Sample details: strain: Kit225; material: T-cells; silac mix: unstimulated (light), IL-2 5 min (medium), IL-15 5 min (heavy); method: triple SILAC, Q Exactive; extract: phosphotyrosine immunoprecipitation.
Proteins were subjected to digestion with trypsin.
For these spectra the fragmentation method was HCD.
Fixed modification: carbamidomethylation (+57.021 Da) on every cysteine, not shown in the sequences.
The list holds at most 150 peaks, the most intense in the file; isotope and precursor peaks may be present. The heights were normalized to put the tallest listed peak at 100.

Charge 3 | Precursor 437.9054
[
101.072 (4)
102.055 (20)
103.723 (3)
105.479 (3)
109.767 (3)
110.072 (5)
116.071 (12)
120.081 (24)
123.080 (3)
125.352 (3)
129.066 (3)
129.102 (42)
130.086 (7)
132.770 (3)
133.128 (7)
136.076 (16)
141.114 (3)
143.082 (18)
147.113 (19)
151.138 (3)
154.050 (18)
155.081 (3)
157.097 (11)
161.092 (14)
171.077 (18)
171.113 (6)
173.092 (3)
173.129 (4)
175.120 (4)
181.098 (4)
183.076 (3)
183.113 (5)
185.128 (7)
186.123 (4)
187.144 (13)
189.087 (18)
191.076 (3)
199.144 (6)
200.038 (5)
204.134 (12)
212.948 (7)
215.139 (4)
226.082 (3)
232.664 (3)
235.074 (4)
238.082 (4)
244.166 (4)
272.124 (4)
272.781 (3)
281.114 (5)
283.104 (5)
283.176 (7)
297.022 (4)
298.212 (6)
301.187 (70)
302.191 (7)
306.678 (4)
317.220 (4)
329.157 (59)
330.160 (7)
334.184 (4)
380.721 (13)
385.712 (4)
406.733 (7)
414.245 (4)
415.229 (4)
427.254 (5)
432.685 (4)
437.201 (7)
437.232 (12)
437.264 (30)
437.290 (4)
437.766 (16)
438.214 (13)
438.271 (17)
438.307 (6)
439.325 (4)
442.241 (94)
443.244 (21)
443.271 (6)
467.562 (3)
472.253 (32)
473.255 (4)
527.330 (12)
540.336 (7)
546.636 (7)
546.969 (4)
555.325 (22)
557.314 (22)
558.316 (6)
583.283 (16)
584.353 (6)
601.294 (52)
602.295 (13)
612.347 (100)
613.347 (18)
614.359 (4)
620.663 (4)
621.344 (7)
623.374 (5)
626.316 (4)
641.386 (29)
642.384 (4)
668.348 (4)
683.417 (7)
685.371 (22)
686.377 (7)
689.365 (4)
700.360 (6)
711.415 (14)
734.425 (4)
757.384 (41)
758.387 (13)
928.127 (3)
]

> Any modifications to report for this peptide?
Yes. Modification(s): deamidation on Q8.

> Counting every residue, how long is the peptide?
Residue count: 13.

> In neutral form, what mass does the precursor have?
In daltons, 1310.694, from (m/z − 1.00728) × 3.

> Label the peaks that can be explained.
y1 147.11, y2 204.13, y3 301.19, y4 415.23, y5 472.25, y6 601.29, y7 700.36, y8 757.38, b3 329.16, b4 442.24, b5 555.33, b6 612.35, b6 2+ 306.68, b7 711.42, y1-H2O 129.10, y1-NH3 130.09, y2-H2O 186.12, y3-H2O 283.18, a4 414.25, a5 527.33, a6 584.35, a7 683.42, internal-PG 155.08, internal-GV 157.10, internal-IG 171.11, y3 M+1 302.19, b3 M+1 330.16, b4 M+1 443.24, y5 M+1 473.26, y6 M+1 602.30, b6 M+1 613.35, y8 M+1 758.39

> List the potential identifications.
1. RGDIIGVQ[+0.9840]GNPGK: secure

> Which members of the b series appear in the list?
b3, b4, b5, b6 and b7.

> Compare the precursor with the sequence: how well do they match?
The calculated m/z comes out at 437.9054, for an error of +0.1 ppm.

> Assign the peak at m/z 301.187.
The peak at m/z 301.187 belongs to y3, i.e. the last 3 residues (PGK), charge 1+.